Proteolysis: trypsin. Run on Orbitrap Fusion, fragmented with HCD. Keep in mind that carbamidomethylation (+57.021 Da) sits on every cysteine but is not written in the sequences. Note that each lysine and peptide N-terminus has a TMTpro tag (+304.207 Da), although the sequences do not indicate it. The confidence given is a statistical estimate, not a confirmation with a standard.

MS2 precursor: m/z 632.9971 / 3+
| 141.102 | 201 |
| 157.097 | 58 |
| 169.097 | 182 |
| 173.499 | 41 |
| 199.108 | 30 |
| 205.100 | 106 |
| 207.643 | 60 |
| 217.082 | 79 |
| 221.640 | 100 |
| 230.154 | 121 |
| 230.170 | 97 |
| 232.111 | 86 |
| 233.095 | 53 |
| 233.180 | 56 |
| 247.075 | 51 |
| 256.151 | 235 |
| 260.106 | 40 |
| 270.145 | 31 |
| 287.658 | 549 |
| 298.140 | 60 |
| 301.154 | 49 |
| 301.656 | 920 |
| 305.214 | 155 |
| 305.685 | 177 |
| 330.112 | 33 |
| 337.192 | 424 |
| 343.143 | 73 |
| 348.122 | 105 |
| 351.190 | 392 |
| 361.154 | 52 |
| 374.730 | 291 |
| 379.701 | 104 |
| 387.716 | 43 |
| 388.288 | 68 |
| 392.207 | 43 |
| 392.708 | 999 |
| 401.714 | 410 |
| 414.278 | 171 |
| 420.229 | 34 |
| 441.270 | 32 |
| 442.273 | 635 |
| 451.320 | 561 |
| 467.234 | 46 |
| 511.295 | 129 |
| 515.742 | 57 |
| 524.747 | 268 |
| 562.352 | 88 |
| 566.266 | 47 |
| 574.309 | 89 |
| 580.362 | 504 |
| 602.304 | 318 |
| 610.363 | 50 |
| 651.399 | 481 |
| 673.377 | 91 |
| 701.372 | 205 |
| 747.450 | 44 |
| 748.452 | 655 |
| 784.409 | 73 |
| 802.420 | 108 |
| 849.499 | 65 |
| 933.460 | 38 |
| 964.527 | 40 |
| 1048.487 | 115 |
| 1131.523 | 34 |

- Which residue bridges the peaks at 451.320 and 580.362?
  The interval measures 129.042 and matches glutamate (E), residue mass 129.043.

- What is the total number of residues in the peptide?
  Length: 11 residues.

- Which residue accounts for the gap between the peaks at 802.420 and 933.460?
  With a residue mass of 131.040, methionine (M) matches the gap of 131.040.

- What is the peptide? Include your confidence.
    HCVTMDTPAEK 99%

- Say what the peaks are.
  392.71 = b4-H2O++, 301.66 = b2++, 748.45 = y4+, 442.27 = b1+, 451.32 = y1+, 580.36 = y2+, 651.40 = y3+, 401.71 = b4++, 351.19 = b3++, 602.30 = b2+, 374.73 = y4++, 524.75 = b6++, 701.37 = b3+, 141.10 = int PA-CO, 169.10 = int PA, 414.28 = a1+, 305.21 = intact tag, 1048.49 = b6+, 802.42 = b4+, 205.10 = int TM-CO, 348.12 = int TMD, 221.64 = b1++, 673.38 = a3+, 574.31 = a2+, 562.35 = y2-H2O+, 232.11 = int CV-CO, 217.08 = int DT, 343.14 = int CVT-H2O, 784.41 = b4-H2O+, 849.50 = y5+, 298.14 = int PAE, 515.74 = b6-H2O++, 233.10 = int TM, 361.15 = int CVT, 247.08 = int MD, 566.27 = b7-H2O++, 467.23 = b5++, 260.11 = int CV, 964.53 = y6+, 933.46 = b5+, 1131.52 = b7-H2O+, 330.11 = int TMD-H2O, 270.15 = int TPA, 199.11 = int TP

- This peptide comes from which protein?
  Leucine-rich PPR motif-containing protein, mitochondrial (Lrpprc, Q5SGE0), residues 378 to 388.

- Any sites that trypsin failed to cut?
  No missed cleavages.

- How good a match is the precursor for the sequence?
  The calculated value is m/z 632.9983, and the resulting error is -1.9 ppm.

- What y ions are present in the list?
  y1, y2, y3, y4, y5 and y6.